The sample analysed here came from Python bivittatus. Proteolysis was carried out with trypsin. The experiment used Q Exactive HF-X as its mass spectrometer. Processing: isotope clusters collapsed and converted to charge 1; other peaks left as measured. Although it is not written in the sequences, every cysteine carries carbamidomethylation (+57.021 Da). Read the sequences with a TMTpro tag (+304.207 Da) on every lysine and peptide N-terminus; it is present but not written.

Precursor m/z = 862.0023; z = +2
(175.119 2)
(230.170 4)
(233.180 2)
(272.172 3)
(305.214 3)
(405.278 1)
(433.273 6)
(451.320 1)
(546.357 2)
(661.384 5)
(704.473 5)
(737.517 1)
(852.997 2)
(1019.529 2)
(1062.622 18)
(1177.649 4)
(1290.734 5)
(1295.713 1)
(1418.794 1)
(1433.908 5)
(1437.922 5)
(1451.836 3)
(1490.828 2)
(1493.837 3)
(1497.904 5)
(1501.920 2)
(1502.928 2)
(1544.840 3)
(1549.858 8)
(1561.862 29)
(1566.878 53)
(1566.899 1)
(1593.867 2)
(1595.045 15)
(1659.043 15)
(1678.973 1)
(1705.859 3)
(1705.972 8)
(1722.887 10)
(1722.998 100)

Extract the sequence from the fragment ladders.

Charge 2+ and m/z 862.0023 put the neutral mass of the precursor at 1721.990 Da.

Reading the y ions from the C-terminus, with water plus a proton (19.018) as the start:
y1 175.119: +156.101 = R
y2 272.172: +97.053 = P
y3 704.473: +432.301 = K(+304.21)
y 1062.622: +358.149 = a gap, not read here
y 1177.649: +115.027 = D
y 1290.734: +113.085 = L/I
The whole peptide (MH+) lies 432.26 above the last y ion, matching Q with the terminal +304.21

b series, N-terminal end first, starting from the mass of a proton (1.007):
b1 433.273: +432.266 = Q with the terminal +304.21
b2 546.357: +113.084 = L/I
b3 661.384: +115.027 = D
b 1019.529: +358.145 = a gap, not read here
b 1451.836: +432.307 = K(+304.21)
The whole peptide (MH+ - H2O) lies 253.15 above the last b ion, matching a gap (could be P + R, in either order)

The steps fix QLD[358.145 Da]KPR, where a mass stands for residues that they leave open. Mass does not tell L from I, so L stands for either.

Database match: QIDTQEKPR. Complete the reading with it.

Gap 358.145 -> TQE (358.149)
The whole peptide comes to 1721.992 Da, against 1721.990 measured.

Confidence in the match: 99%
Fragment matches: y1 = 175.119, y2 = 272.172, cleaved tag = 305.214, a1 = 405.278, b1 = 433.273, b2 = 546.357, b3 = 661.384, y3 = 704.473, p-H2O^2 = 852.997, b6 = 1019.529, y6 = 1062.622, y7 = 1177.649, y8 = 1290.734, b7 = 1451.836, p = 1722.998